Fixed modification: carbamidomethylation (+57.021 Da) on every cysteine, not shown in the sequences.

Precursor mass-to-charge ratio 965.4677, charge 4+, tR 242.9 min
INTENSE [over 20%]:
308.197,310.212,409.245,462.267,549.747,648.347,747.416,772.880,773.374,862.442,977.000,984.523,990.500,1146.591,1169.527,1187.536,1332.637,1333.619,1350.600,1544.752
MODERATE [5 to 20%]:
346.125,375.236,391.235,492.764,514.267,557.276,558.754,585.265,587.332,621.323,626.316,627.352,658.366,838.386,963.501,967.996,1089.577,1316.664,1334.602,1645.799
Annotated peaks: 375.236 y3 | 462.267 y4 | 648.347 y5 | 747.416 y6 | 862.442 y7 | 990.500 y8 | 1089.577 y9 | 1146.591 y10 | 1544.752 y13 | 772.880 y13 2+ | 1645.799 y14 | 977.000 y17 2+ | 626.316 b7 | 1187.536 b13 | 1350.600 b14 | 967.996 y17-H2O 2+ | 1169.527 b13-H2O | 308.197 internal PPL | 310.212 internal PVI | 409.245 internal PPLT | 557.276 internal PVISC | 621.323 internal PPLTPD
Peptide: SN[Deamidated]GLGPVMSGNTAYPVISCPPLTPDWGVQDVWSSLR, probable, 90%
Mods: deamidation on N2 | Chemical formula: C171H260N44O54S2 | Intensity explained: 68% | Protein match: Bifunctional phosphoribosylaminoimidazole carboxylase/phosphoribosylaminoimidazole succinocarboxamide synthetase (PAICS, P22234) | Protein positions: 332-367 | Residues the ladder does not order: S1-V7, M8-A13, P15-C19, P20-L22, P24-W26, S34-R36

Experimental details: Organism: Homo sapiens. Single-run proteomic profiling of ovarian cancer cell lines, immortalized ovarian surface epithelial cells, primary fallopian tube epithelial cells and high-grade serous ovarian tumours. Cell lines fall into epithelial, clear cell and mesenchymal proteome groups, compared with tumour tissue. Sample conditions: material: cell line; strain: JHOS4. Digest: trypsin. MS/MS fragmentation: HCD.